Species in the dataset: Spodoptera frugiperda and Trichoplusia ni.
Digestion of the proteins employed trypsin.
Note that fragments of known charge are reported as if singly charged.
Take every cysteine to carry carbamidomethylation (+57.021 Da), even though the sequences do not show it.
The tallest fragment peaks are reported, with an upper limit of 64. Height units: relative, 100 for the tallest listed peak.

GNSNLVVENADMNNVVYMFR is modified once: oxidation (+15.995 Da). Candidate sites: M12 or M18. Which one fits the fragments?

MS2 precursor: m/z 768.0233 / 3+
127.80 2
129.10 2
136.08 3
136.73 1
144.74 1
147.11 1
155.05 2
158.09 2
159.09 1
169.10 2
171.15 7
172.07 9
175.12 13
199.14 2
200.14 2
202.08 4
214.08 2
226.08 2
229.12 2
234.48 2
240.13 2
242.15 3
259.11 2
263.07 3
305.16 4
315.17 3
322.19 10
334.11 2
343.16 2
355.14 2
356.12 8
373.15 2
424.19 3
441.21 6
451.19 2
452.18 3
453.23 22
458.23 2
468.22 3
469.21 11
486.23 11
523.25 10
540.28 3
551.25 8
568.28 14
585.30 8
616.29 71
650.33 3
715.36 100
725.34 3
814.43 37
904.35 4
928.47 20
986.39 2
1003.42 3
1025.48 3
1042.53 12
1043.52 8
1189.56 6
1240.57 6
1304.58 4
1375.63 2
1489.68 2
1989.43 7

The modified site is M12, giving GNSNLVVENADM[Oxidation]NNVVYMFR. The ions y4+ at 616.29, y5+ at 715.36 and y6+ at 814.43 fit M12 and not M18.

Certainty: 0.99
Fragment annotation:
175.12 y1+ +R
322.19 y2+ +F
453.23 y3+ +M
616.29 y4+ +Y
715.36 y5+ +V
814.43 y6+ +V
928.47 y7+ +N
1042.53 y8+ +N
1189.56 y9+ +M[Oxidation]
1304.58 y10+ +D
1375.63 y11+ +A
1489.68 y12+ +N
172.07 b2+ +GN
259.11 b3+ +S
373.15 b4+ +N
486.23 b5+ +L
585.30 b6+ +V
158.09 y1-NH3+
305.16 y2-NH3+
1025.48 y8-NH3+
155.05 b2-NH3+
355.14 b4-H2O+
356.12 b4-NH3+
468.22 b5-H2O+
469.21 b5-NH3+
568.28 b6-NH3+
458.23 a5+
171.15 VV-CO internal
199.14 VV internal
202.08 NS internal
229.12 VE internal
263.07 DM[Oxidation] internal
315.17 SNL internal
334.11 ADM[Oxidation] internal
343.16 VEN internal
136.08 imm Y